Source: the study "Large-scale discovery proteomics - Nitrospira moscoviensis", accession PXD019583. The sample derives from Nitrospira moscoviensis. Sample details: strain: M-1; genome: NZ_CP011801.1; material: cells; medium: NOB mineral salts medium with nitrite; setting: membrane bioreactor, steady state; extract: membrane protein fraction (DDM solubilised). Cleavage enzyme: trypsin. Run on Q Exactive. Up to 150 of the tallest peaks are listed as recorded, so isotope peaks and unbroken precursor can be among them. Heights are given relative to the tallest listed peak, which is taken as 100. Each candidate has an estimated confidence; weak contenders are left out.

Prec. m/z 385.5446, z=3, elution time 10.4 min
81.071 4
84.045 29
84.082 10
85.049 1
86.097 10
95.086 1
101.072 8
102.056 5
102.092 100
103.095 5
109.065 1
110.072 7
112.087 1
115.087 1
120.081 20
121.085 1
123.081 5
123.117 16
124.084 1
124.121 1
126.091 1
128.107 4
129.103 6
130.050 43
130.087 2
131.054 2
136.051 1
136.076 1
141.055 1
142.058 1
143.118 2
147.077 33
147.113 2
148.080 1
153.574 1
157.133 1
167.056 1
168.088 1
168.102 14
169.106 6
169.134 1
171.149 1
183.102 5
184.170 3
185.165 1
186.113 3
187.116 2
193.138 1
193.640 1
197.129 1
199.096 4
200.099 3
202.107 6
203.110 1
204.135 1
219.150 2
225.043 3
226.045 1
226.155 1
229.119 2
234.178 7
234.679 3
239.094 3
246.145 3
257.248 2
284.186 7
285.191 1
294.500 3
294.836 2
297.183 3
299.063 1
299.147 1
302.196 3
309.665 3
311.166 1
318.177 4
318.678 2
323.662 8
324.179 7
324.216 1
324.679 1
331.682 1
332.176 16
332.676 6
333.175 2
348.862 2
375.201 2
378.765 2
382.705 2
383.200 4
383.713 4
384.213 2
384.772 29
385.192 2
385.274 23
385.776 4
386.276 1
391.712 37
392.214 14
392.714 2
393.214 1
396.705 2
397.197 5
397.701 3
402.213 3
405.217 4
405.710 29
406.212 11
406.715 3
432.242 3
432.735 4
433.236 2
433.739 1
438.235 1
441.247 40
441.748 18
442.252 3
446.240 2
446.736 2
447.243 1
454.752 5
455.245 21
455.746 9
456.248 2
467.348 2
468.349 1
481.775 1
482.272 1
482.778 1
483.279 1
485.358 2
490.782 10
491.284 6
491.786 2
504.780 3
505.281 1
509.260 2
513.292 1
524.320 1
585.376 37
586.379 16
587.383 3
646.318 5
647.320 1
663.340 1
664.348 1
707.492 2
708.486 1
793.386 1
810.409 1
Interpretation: no peptide assigned
Neutral mass: 1153.612 Da